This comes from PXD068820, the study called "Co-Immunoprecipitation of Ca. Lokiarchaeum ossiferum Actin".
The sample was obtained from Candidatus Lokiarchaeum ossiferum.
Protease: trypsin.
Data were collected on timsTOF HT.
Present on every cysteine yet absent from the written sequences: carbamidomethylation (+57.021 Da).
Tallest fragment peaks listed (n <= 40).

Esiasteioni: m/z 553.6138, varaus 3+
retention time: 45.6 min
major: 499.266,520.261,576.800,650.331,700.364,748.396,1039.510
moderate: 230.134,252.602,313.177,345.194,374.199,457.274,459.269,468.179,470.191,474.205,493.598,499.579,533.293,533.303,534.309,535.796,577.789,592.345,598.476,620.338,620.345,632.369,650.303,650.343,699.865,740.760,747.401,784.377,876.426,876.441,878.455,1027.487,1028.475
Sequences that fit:
1. YPVFLYEDVTERK [confident, 99%]
Mods: none; Elemental formula: C78H115N17O23; Theoretical neutral mass: 1657.8352 Da; Backbone bonds with an ion: 9 of 12; Protein match: histidine kinase (NEF87_004821, A0ABY6HYC7); Measured neutral mass: 1657.820 Da
Peak assignments: 374.20 -> y6++ | 499.27 -> y12+++ | 520.26 -> y8++ | 533.30 -> y4 | 576.80 -> y9++ | 620.35 -> b5 | 632.37 -> y5 | 650.33 -> y10++ | 699.87 -> y11++ | 747.40 -> y6 | 748.40 -> y12++ | 876.44 -> y7 | 1027.49 -> b8 | 1039.51 -> y8